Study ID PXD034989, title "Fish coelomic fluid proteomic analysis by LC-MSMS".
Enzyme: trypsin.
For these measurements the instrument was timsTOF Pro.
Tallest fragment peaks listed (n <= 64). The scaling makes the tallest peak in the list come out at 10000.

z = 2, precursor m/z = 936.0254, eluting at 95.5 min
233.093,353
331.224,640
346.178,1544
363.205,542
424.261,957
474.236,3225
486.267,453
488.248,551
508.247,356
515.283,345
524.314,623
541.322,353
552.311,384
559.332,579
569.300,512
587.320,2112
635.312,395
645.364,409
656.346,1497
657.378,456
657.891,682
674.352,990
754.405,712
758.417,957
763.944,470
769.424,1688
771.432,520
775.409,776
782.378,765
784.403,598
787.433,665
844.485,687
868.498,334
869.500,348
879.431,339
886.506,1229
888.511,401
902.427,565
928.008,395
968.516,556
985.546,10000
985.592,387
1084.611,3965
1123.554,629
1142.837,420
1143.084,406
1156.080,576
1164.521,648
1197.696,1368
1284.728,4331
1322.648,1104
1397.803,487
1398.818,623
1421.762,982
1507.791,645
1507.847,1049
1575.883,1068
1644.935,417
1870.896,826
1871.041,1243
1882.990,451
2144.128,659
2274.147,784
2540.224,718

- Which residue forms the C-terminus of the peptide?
  K = lysine.

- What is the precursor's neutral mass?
  1870.036 Da, which is the difference m/z − 1.00728 multiplied by 2.

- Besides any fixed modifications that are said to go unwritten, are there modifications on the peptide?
  Nope.

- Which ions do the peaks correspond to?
  775.409 y6, 985.546 y8 +PI, 1084.611 y9 +V, 1197.696 y10 +I, 1284.728 y11 +S, 1397.803 y12 +I, 233.093 b2 +TM, 346.178 b3 +L, 474.236 b4 +Q, 587.320 b5 +I, 674.352 b6 +S, 787.433 b7 +I, 886.506 b8 +V, 968.516 y8-NH3, 1507.847 y13-H2O, 656.346 b6-H2O, 769.424 b7-H2O, 868.498 b8-H2O, 1871.041 precursor, 552.311 int PIINN, 869.500 b8-H2O isotope, 1398.818 y12 isotope

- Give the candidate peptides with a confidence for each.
  TMLQISIVPIINNWTK
Conf.: very high, 99%
Lower-ranked matches: -

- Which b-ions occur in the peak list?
  b2, b3, b4, b5, b6, b7 and b8.